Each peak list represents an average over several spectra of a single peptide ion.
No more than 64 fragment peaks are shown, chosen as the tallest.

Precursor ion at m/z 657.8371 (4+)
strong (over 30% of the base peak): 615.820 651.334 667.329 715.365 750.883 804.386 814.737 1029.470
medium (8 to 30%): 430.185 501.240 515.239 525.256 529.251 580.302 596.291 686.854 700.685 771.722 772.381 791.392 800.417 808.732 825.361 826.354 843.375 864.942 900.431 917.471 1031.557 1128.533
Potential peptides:
1. SVENVDKQEVAGAAAELLHAASAYGK (99%)
Chemical formula: C113H182N32O40 | Calculated monoisotopic mass: 2627.3191 Da | Backbone bonds with an ion: 18 of 25 | Residues the ladder does not order: S1-V2, D6-K7, E16-L17, S22-K26
Ion assignments: 525.256 y(5); 596.291 y(6); 667.329 y(7); 804.386 y(8); 917.471 y(9); 580.302 y(11)(2+); 615.820 y(12)(2+); 651.334 y(13)(2+); 686.854 y(14)(2+); 715.365 y(15)(2+); 750.883 y(16)(2+); 800.417 y(17)(2+); 864.942 y(18)(2+); 700.685 y(21)(3+); 771.722 y(23)(3+); 814.737 y(24)(3+); 430.185 b(4); 529.251 b(5); 772.381 b(7); 900.431 b(8); 1029.470 b(9); 515.239 b(9)(2+); 1128.533 b(10)

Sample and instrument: The sample under study is from Zea mays. Fragmented using CID.